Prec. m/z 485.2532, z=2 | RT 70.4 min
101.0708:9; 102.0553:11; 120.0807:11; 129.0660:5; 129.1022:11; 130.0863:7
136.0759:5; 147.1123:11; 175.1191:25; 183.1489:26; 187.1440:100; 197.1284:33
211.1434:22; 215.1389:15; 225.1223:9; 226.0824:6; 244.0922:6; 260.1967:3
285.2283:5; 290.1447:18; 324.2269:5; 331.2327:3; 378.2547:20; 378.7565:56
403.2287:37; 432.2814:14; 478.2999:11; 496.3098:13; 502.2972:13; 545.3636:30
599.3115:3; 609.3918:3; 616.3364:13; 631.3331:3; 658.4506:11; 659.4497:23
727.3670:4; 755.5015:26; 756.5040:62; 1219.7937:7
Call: [Gln->pyro-Glu]-QIENVLDR 99%
Error: -0.9 ppm
Organism: Drosophila melanogaster
Annotation:
101.07 → immonium Q
102.06 → immonium E
175.12 → y1
197.13 → a2
225.12 → b2
290.14 → y2
403.23 → y3
502.30 → y4
599.31 → y5-NH3
616.34 → y5
727.37 → y6-H2O
Likely also present: TLPLITALK, 2+, precursor 485.32. Ions: y1 147.11, b2 215.14, y2 260.20, y3 331.23, y4 432.28, y5 545.36, y6 658.45, y7 755.50

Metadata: The sample was sourced from Drosophila melanogaster. Sample conditions: strain: w1118; material: sperm from seminal vesicles; time: 7 days old; medium: cornmeal medium. Protein cleavage by trypsin. For these measurements the instrument was Q Exactive.